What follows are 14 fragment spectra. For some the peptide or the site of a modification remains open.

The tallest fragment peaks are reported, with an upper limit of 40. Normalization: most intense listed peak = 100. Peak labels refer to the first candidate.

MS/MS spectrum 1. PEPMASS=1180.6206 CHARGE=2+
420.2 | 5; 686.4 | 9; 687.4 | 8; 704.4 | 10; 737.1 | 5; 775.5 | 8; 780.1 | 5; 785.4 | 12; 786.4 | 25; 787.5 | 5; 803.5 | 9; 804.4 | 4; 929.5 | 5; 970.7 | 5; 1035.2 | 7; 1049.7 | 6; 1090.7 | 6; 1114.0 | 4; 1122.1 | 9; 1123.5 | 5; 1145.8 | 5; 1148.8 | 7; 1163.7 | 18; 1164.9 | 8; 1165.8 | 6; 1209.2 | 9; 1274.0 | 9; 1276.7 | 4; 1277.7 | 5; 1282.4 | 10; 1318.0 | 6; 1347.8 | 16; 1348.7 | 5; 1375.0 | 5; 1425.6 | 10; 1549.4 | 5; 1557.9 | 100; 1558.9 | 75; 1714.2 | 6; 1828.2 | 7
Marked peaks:
m/z 1049.7: y9
m/z 1163.7: y10 +N
m/z 1276.7: y11 +L
m/z 1347.8: y12 +A
m/z 1557.9: y14 +PI
m/z 1714.2: y16 +GV
m/z 1828.2: y17 +N
m/z 1035.2: y20^2+ +AGI
m/z 420.2: b4
m/z 704.4: b7 +ING
m/z 803.5: b8 +V
m/z 1145.8: y10-H2O
m/z 686.4: b7-H2O
m/z 785.4: b8-H2O
m/z 786.4: b8-NH3
m/z 775.5: a8
m/z 787.5: b8-NH3 isotope
m/z 804.4: b8 isotope
m/z 1164.9: y10 isotope
m/z 1348.7: y12 isotope
m/z 1558.9: y14 isotope
Candidates, best first: {"(+57.02)-SFAGINGVPIALNTTDTEEIIK": "35%"}

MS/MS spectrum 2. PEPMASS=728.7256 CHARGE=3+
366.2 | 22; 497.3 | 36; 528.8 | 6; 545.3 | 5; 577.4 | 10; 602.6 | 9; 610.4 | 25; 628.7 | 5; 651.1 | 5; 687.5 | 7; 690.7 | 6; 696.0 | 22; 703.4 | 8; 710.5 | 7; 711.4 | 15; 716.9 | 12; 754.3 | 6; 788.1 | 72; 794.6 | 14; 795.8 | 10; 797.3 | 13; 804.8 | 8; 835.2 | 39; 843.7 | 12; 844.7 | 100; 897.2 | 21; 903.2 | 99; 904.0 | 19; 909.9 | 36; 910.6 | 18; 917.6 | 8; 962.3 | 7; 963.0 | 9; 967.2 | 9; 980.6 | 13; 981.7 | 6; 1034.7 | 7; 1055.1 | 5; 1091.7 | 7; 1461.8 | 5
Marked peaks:
m/z 366.2: y3 +NPK(+8.01)
m/z 497.3: y4 +M
m/z 610.4: y5 +L
m/z 794.6: y7 +AI
m/z 980.6: y9 +DA
m/z 804.8: y15^2+
m/z 577.4: b5
m/z 1034.7: b9
m/z 1091.7: b10 +G
m/z 696.0: b13^2+ +IDA
m/z 1461.8: b14 +A
m/z 788.1: b15^2+ +I
m/z 844.7: b16^2+ +L
m/z 909.9: b17^2+ +M
m/z 967.2: b18^2+ +N
m/z 903.2: y17-H2O^2+
m/z 981.7: y9 isotope
Candidates, best first: {"FITQSPFNVGIDAAILMNPK(+8.01)": "99%"}
Formula: C94[13C]6H158N22[15N]2O28S | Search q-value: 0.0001 | Source protein: Glycine--tRNA ligase (glyQS, A6QHA8) | Residues whose order the peaks leave open: F1-S5, P6-V9, D12-A13, P19-K20

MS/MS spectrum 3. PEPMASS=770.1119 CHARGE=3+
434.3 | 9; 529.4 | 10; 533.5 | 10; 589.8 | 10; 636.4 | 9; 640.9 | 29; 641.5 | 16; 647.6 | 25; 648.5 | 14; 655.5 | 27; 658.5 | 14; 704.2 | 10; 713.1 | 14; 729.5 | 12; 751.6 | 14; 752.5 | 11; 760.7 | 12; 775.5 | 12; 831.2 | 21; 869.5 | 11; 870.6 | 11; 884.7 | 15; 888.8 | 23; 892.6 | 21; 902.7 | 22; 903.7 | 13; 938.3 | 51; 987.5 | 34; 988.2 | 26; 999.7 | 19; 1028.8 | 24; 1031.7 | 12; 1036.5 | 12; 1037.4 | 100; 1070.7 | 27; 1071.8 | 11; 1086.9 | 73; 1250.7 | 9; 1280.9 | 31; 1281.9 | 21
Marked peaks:
m/z 529.4: y4
m/z 658.5: y5 +E
m/z 884.7: y7 +IL
m/z 999.7: y8 +D
m/z 1070.7: y9 +A
m/z 1280.9: y11 +PI
m/z 640.9: y11^2+
m/z 831.2: y14^2+ +DEK(+8.01)
m/z 888.8: y15^2+ +D
m/z 938.3: y16^2+ +V
m/z 987.5: y17^2+ +V
m/z 1037.4: y18^2+ +V
m/z 1086.9: y19^2+ +V
m/z 533.5: b5
m/z 892.6: b8 +DDE
m/z 1028.8: b9 +K(+8.01)
m/z 655.5: b12^2+ +PIA
m/z 713.1: b13^2+ +D
m/z 704.2: b13-H2O^2+
m/z 760.7: b14-H2O^2+
m/z 1071.8: y9 isotope
m/z 1281.9: y11 isotope
Candidates, best first: {"K(+8.01)VVVVDDEK(+8.01)PIADILEFNLK(+8.01)": "99%"}
Formula: C87[13C]18H174N18[15N]6O32 | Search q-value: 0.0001 | Source protein: Transcriptional regulatory protein WalR (walR, A6QD57) | Residues whose order the peaks leave open: D7-E8, P10-I11, F17-K20

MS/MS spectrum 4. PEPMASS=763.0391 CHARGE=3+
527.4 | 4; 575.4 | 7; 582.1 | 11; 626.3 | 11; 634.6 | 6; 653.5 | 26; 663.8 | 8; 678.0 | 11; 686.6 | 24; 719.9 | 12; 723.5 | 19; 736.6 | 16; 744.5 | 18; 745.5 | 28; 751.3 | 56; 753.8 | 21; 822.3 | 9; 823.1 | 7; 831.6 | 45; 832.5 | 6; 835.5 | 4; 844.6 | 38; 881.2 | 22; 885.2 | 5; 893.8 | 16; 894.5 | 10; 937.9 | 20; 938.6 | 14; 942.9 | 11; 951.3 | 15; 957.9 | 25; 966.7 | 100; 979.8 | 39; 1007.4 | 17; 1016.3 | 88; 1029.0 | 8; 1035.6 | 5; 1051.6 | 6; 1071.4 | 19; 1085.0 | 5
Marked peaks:
m/z 575.4: y5
m/z 723.5: y12^2+
m/z 831.6: y14^2+ +TD
m/z 881.2: y15^2+ +V
m/z 937.9: y16^2+ +N
m/z 966.7: y17^2+ +G
m/z 1016.3: y18^2+ +V
m/z 678.0: y18^3+
m/z 527.4: b5
m/z 626.3: b6 +V
m/z 663.8: b12^2+
m/z 1071.4: b19^2+
Candidates, best first: {"(+26.02)-ETVGNVTDNKELEKEGQQDK": "80%"}

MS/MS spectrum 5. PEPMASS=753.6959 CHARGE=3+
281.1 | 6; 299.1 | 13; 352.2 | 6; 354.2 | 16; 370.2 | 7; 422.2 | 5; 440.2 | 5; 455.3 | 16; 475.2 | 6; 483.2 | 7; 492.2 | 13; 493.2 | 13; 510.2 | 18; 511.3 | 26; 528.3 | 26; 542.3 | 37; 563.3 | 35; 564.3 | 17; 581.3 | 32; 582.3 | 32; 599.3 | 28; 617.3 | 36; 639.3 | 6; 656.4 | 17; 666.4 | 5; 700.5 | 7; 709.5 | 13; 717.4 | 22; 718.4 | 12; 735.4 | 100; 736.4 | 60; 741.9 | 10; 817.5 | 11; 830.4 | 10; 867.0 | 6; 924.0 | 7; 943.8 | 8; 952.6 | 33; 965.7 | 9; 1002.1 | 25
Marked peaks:
m/z 709.5: y12^2+
m/z 817.5: y14^2+ +TD
m/z 867.0: y15^2+ +V
m/z 924.0: y16^2+ +N
m/z 952.6: y17^2+ +G
m/z 1002.1: y18^2+ +V
m/z 656.4: b12^2+
m/z 700.5: y12-H2O^2+
m/z 510.2: b5-NH3
Candidates, best first: {"(+26.02)-ETVGNVTDNKNLENEGKEDK": "30%"}

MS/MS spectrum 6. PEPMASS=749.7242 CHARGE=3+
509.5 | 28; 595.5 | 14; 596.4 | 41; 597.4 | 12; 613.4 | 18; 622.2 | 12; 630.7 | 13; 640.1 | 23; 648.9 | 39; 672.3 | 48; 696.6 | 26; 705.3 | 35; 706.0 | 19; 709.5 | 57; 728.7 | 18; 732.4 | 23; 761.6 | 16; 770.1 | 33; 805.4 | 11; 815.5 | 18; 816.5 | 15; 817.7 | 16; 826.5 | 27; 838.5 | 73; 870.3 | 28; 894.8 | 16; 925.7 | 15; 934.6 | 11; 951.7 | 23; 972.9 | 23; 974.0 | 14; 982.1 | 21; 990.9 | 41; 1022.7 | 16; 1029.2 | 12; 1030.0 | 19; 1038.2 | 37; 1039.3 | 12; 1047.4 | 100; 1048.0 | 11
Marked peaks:
m/z 509.5: y4
m/z 596.4: y5 +S
m/z 709.5: y6 +I
m/z 838.5: y7 +E
m/z 951.7: y8 +L
m/z 1022.7: y9 +A
m/z 972.9: y17^2+
m/z 613.4: b11^2+
m/z 705.3: b13^2+ +AL
m/z 770.1: b14^2+ +E
m/z 826.5: b15^2+ +I
m/z 870.3: b16^2+ +S
m/z 990.9: b18^2+ +QL
m/z 1047.4: b19^2+ +L
m/z 1038.2: b19-H2O^2+
m/z 648.9: b12^2+ or y17^3+
m/z 597.4: y5 isotope
Candidates, best first: {"STDELHLENGEALEISQLLK(+8.01)": "99%"}
Formula: C90[13C]6H159N23[15N]2O36 | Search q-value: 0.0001 | Source protein: D-alanine--D-alanine ligase (ddl, A6QIS7) | Residues whose order the peaks leave open: S1-D3, E4-E11, Q17-L18

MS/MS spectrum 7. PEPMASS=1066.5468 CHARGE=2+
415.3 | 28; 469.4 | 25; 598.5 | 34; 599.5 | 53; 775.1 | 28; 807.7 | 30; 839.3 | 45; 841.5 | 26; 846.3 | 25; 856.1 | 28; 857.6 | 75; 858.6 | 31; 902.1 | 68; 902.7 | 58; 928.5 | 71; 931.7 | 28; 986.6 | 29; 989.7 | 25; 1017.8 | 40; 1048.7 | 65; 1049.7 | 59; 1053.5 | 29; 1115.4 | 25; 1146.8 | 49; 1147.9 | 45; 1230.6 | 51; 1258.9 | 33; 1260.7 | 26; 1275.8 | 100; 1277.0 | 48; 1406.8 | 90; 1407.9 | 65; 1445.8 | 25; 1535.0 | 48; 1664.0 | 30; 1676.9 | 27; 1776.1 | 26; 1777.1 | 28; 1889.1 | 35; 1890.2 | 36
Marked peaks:
m/z 902.7: y8
m/z 1017.8: y9 +D
m/z 1146.8: y10 +E
m/z 1275.8: y11 +E
m/z 1406.8: y12 +M
m/z 1535.0: y13 +K
m/z 1664.0: y14 +E
m/z 1777.1: y15 +I
m/z 469.4: b4
m/z 598.5: b5 +E
m/z 857.6: b7 +KM
m/z 986.6: b8 +E
m/z 1230.6: b10 +ED
m/z 1676.9: b14
m/z 839.3: b14^2+
m/z 1776.1: b15 +V
m/z 1889.1: b16 +L
m/z 858.6: b7 isotope
m/z 1277.0: y11 isotope
m/z 1407.9: y12 isotope
m/z 1890.2: b16 isotope
Candidates, best first: {"(+26.02)-ISEIEKMEEDGLFEVLPK": "70%"}

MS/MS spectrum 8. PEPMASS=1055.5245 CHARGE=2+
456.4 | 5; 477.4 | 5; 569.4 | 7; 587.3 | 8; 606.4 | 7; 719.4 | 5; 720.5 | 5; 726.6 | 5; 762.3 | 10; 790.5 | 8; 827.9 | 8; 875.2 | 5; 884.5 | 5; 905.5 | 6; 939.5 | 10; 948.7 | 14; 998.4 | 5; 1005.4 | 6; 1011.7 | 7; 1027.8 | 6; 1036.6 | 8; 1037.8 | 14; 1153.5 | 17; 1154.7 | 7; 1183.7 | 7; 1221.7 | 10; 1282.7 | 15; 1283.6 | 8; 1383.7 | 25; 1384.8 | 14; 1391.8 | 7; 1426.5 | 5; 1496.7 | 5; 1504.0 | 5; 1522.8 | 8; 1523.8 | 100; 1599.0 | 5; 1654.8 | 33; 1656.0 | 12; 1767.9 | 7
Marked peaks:
m/z 477.4: y4
m/z 606.4: y5 +E
m/z 719.4: y6 +I
m/z 790.5: y7 +A
m/z 905.5: y8 +D
m/z 1153.5: y10 +TF
m/z 1282.7: y11 +E
m/z 1383.7: y12 +T
m/z 1496.7: y13 +L
m/z 1654.8: y15 +GT
m/z 827.9: y15^2+
m/z 1767.9: y16 +I
m/z 884.5: y16^2+
m/z 948.7: y17^2+ +Q
m/z 456.4: b4
m/z 1391.8: b13
m/z 939.5: b9-H2O or y17-H2O^2+
m/z 1154.7: y10 isotope
m/z 1283.6: y11 isotope
m/z 1384.8: y12 isotope
m/z 1656.0: y15 isotope
Candidates, best first: {"VN(+0.98)QIGTLTETFDAIEMAQK": "70%", "VNQ(+0.98)IGTLTETFDAIEMAQK": "15%", "VNQIGTLTETFDAIEMAQK with an M+1 precursor": "5%"}
Source protein: Enolase (eno, A6QF85)

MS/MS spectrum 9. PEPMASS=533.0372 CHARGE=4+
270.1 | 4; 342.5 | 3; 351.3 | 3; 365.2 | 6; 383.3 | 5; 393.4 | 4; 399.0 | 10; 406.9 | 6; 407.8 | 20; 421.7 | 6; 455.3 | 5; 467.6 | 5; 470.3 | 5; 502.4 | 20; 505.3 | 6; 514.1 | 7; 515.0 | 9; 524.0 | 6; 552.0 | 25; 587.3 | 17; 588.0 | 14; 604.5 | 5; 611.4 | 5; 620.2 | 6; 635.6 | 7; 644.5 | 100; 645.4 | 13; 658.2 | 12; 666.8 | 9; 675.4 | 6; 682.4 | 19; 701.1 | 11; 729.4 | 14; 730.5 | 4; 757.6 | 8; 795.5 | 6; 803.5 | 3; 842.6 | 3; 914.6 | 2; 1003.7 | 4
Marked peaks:
m/z 604.5: y5
m/z 675.4: y6 +A
m/z 803.5: y7 +Q
m/z 1003.7: y9 +AE
m/z 502.4: y9^2+
m/z 552.0: y10^2+ +V
m/z 644.5: y12^2+ +NA
m/z 701.1: y13^2+ +I
m/z 757.6: y14^2+ +L
m/z 729.4: b6
m/z 365.2: b6^2+
m/z 842.6: b7 +I
m/z 587.3: y11^2+ or y5-NH3
m/z 658.2: y18^3+ or y6-NH3
m/z 730.5: b6 isotope
Candidates, best first: {"(+26.02)-MNKTDLINAVAEQADLTKK": "80%"}

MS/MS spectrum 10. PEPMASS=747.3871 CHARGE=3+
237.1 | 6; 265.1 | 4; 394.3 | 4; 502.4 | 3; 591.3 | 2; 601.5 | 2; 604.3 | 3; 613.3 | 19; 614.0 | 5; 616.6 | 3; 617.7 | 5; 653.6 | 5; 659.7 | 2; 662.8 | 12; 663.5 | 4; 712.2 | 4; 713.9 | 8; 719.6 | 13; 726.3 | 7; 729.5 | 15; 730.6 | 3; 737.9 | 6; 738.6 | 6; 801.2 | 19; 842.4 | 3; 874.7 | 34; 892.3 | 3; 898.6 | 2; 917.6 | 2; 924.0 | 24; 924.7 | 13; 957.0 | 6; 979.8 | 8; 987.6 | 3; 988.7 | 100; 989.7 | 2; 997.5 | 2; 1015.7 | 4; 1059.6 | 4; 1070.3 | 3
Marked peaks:
m/z 1059.6: y9
m/z 613.3: y10^2+ +R(+10.01)
m/z 662.8: y11^2+ +V
m/z 719.6: y12^2+ +I
m/z 801.2: y13^2+ +Y
m/z 874.7: y14^2+ +M(+15.99)
m/z 924.0: y15^2+ +V
m/z 988.7: y16^2+ +E
m/z 1070.3: y17^2+ +Y
m/z 713.9: y17^3+
m/z 265.1: b2 +TY
m/z 394.3: b3 +E
m/z 1015.7: b8
m/z 591.3: b9^2+ +R(+10.01)
m/z 898.6: b7-H2O
m/z 997.5: b8-H2O
Candidates, best first: {"TYEVM(+15.99)YIVR(+10.01)PNIEEDAK(+8.01)K(+8.01)": "99%"}
Formula: C80[13C]18H156N16[15N]8O32S | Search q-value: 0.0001 | Source protein: Small ribosomal subunit protein bS6 (rpsF, A6QE47) | Residues whose order the peaks leave open: P10-K18

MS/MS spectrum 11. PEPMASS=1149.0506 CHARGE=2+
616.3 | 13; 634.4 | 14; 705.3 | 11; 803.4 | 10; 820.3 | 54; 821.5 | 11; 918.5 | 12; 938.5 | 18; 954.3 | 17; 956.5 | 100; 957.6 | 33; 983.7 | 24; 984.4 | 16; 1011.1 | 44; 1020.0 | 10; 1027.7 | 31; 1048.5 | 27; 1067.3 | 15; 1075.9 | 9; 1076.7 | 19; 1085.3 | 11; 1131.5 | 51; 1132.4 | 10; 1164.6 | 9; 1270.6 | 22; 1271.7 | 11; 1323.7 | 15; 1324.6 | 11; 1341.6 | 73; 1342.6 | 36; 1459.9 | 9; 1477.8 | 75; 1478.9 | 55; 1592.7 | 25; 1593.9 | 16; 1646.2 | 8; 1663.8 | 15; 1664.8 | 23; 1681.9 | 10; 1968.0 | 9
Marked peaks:
m/z 616.3: y6
m/z 956.5: y9 +PGW
m/z 1027.7: y10 +A
m/z 1164.6: y11 +H
m/z 1477.8: y14 +GQQ
m/z 1592.7: y15 +N(+0.98)
m/z 1663.8: y16 +A
m/z 954.3: y18^2+ +KD
m/z 1011.1: y19^2+ +N
m/z 634.4: b5
m/z 705.3: b6 +A
m/z 820.3: b7 +N(+0.98)
m/z 1270.6: b11
m/z 1341.6: b12 +A
m/z 1681.9: b15 +PGW
m/z 938.5: y9-H2O
m/z 803.4: b7-NH3
m/z 1323.7: b12-H2O
m/z 1075.9: y20^2+ or b20^2+
m/z 821.5: b7 isotope
m/z 957.6: y9 isotope
m/z 1271.7: b11 isotope
m/z 1342.6: b12 isotope
m/z 1478.9: y14 isotope
m/z 1593.9: y15 isotope
Candidates, best first: {"FENKDAN(+0.98)GQQHAPGWGLDALK": "99%"}
Formula: C101H149N29O33 | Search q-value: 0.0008 | Source protein: Uncharacterized protein (NWMN_0347, A0A0H3K6W6) | Residues whose order the peaks leave open: F1-E2, K4-D5, G8-Q10, P13-W15, G16-K21

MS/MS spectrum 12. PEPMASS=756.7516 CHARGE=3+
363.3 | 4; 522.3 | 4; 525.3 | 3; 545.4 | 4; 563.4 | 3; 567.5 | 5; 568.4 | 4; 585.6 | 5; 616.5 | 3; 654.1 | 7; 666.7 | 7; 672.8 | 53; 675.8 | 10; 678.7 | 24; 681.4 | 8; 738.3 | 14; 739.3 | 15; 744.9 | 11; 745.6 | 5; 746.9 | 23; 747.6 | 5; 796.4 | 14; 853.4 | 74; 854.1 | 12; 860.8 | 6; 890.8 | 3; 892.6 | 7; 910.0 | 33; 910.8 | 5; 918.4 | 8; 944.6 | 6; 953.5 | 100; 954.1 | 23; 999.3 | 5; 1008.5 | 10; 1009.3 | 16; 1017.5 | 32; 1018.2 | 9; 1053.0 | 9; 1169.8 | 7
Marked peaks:
m/z 1169.8: y11
m/z 585.6: y11^2+
m/z 654.1: y12^2+ +H
m/z 746.9: y14^2+ +N(+0.98)A
m/z 796.4: y15^2+ +V
m/z 853.4: y16^2+ +N
m/z 910.0: y17^2+ +L
m/z 953.5: y18^2+ +S
m/z 1017.5: y19^2+ +Q
m/z 678.7: y19^3+
m/z 363.3: b3 +YAQ
m/z 563.4: b5 +SL
m/z 1008.5: y19-H2O^2+
m/z 545.4: b5-H2O
m/z 738.3: y14-H2O^2+ or y14-NH3^2+
Candidates, best first: {"YAQSLNVN(+0.98)AHPVIVGPITFVK": "70%", "YAQSLN(+0.98)VNAHPVIVGPITFVK": "20%"}
Source protein: 5-methyltetrahydropteroyltriglutamate--homocysteine methyltransferase (metE, A6QE38)

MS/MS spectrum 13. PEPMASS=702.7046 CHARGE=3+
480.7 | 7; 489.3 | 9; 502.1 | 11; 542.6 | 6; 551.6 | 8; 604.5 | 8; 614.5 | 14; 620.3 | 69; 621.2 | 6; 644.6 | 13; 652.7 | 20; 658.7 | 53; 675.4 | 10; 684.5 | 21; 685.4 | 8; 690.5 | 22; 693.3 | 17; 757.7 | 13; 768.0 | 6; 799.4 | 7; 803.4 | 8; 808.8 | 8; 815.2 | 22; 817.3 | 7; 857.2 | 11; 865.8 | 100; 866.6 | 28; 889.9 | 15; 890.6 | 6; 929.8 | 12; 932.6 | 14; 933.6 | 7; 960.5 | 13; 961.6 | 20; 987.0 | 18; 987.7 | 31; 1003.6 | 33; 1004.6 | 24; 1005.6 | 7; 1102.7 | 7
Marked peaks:
m/z 489.3: y4
m/z 604.5: y5 +D
m/z 675.4: y6 +A
m/z 803.4: y7 +Q
m/z 644.6: y12^2+
m/z 808.8: b15^2+
m/z 865.8: b16^2+ +L
m/z 932.6: y8 or b8
m/z 1003.6: y9 or b9
Candidates, best first: {"M(+15.99)NKTDLVNAVAEQADLTKK with an M+1 precursor": "98%"}
Formula: C88H153N25O32S | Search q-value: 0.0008 | Source protein: HU family DNA-binding protein (D7S40_03100, A0A641ABM2) | Residues whose order the peaks leave open: M1-V7, N8-E12, T17-K19

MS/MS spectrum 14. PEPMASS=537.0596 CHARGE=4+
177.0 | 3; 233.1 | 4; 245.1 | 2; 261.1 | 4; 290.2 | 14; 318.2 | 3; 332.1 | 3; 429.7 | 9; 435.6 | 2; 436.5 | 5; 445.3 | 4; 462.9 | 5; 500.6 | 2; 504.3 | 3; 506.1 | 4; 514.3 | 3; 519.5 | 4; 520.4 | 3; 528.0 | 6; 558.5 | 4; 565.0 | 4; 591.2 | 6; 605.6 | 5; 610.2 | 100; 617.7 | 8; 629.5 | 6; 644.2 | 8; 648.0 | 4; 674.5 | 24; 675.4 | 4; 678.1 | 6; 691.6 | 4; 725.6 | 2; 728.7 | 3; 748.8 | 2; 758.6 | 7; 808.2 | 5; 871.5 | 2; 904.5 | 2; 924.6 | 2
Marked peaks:
m/z 332.1: y4
m/z 445.3: y5 +L
m/z 558.5: y6 +I
m/z 629.5: y7 +A
m/z 728.7: y8 +V
m/z 924.6: y10 +PV
m/z 462.9: y10^2+
m/z 644.2: y13^2+ +PHK
m/z 429.7: y13^3+
m/z 758.6: y15^2+ +ND
m/z 808.2: y16^2+ +V
m/z 610.2: y19^3+ +GGV
m/z 318.2: b2 +(+57.02)-FI
m/z 290.2: a2
Candidates, best first: {"(+57.02)-FIGGVVNDPHKPVVAILGGAK": "45%"}

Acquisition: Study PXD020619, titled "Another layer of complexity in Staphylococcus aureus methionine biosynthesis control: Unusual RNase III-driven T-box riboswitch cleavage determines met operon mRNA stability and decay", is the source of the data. Sampled organism(s): Staphylococcus aureus subsp. aureus str. Newman. The sample was digested using trypsin. Fragment tolerance: 0.5 m/z.